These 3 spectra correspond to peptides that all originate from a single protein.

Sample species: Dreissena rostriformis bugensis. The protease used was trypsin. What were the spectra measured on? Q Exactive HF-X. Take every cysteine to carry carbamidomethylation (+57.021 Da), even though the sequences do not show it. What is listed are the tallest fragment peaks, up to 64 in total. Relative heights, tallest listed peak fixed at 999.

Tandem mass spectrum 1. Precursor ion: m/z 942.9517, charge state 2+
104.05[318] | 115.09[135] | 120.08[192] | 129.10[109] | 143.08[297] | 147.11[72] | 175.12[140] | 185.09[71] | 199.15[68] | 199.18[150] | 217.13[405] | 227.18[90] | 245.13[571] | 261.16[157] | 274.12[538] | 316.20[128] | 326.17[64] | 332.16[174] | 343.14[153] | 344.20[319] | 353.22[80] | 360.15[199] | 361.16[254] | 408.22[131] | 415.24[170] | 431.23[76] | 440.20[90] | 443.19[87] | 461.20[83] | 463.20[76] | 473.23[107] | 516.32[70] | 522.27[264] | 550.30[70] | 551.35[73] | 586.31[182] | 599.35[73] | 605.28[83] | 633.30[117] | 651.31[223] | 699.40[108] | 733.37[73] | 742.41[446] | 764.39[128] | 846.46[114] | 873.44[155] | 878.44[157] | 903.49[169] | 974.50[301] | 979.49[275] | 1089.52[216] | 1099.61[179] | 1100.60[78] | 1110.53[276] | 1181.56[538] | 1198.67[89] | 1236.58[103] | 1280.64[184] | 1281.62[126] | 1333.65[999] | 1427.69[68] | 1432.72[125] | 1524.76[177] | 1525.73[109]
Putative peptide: [Carbamyl]-VMSPFVAMTNIENFNK
Chance of being right: 85%
Assigned peaks: int. PF at 245.13, y10 at 1181.56, b2 at 274.12, int. PF-CO at 217.13, int. PFV at 344.20, immonium M at 104.05, b1 at 143.08, y9 at 1110.53, y8 at 979.49, y4 at 522.27, b3 at 361.16, y5 at 651.31, immonium F at 120.08, y11 at 1280.64, y13 at 1524.76, int. SPF at 332.16, int. PFVA at 415.24, y2 at 261.16, y7 at 878.44, b3-H2O at 343.14, a1 at 115.09, y3 at 408.22, y6 at 764.39, y5-H2O at 633.30, y1-H2O at 129.10, b4-H2O at 440.20, b5 at 605.28, int. SPFV at 431.23, int. MSPF at 463.20, y1 at 147.11, int. SP at 185.09, y12 at 1427.69

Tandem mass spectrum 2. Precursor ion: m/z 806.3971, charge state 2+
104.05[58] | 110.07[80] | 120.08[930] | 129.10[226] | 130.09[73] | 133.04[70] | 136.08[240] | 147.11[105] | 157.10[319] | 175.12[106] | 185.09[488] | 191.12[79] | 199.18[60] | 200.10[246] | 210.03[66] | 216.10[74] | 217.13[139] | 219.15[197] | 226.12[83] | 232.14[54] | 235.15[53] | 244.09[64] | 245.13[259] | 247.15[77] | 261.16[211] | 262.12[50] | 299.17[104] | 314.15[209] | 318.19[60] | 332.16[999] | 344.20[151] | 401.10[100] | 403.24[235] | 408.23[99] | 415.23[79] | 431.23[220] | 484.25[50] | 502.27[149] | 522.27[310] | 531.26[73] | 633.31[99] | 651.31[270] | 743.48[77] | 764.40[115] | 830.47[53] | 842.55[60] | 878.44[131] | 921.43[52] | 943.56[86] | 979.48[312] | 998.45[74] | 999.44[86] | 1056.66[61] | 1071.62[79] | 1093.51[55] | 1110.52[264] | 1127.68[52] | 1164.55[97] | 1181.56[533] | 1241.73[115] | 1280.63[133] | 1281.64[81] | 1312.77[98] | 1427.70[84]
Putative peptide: SPFVAMTNIENFNK
Chance of being right: 99%
Assigned peaks: b3 at 332.16, immonium F at 120.08, y10 at 1181.56, b2 at 185.09, a2 at 157.10, y8 at 979.48, y4 at 522.27, y5 at 651.31, y9 at 1110.52, int. PF at 245.13, y1-H2O at 129.10, b4 at 431.23, y2 at 261.16, b3-H2O at 314.15, int. FV-CO at 219.15, int. PFV at 344.20, b5 at 502.27, int. PF-CO at 217.13, y11 at 1280.63, y7 at 878.44, y6 at 764.40, y1 at 147.11, b6 at 633.31, y3 at 408.23, y10-NH3 at 1164.55, y12 at 1427.70, int. PFVA at 415.23, int. FV at 247.15, int. TN at 216.10, y1-NH3 at 130.09, int. EN at 244.09, immonium M at 104.05, y9-NH3 at 1093.51, int. NF at 262.12, b5-H2O at 484.25

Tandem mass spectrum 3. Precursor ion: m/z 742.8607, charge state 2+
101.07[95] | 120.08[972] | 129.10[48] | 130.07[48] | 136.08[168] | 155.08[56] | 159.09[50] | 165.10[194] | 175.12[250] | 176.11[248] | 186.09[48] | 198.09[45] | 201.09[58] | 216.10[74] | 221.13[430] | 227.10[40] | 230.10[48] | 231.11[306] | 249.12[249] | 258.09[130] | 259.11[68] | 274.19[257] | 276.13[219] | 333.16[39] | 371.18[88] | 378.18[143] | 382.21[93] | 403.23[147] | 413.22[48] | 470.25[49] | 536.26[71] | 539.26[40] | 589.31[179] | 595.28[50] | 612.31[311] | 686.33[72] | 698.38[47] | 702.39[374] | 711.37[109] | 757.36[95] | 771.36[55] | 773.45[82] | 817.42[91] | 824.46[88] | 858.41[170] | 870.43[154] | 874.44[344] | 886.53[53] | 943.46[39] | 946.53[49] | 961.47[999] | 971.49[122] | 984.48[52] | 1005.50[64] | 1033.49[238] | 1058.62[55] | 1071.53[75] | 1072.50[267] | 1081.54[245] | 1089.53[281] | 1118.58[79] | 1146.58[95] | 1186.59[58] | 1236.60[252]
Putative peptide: FTFQSGDLWEVR
Chance of being right: 99%
Assigned peaks: y8 at 961.47, immonium F at 120.08, a2 at 221.13, y5 at 702.39, y7 at 874.44, b2-H2O at 231.11, y9 at 1089.53, y9-NH3 at 1072.50, y2 at 274.19, y10 at 1236.60, y1 at 175.12, b2 at 249.12, int. FQ at 276.13, y4 at 589.31, y3 at 403.23, b3-H2O at 378.18, immonium Q at 101.07, y6 at 817.42, y9-H2O at 1071.53, int. QS at 216.10, y9-H2O++ at 536.26, immonium W at 159.09, int. QS-H2O at 198.09, y8-H2O at 943.46

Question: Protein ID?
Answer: Calponin-homology (CH) domain-containing protein (DPMN_010357, A0A9D4S1G5, Dreissena polymorpha).

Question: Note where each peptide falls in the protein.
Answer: VMSPFVAMTNIENFNK (91-106), SPFVAMTNIENFNK (93-106), FTFQSGDLWEVR (117-128).

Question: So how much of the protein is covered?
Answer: Covered: 28 of 166 residues = 17%.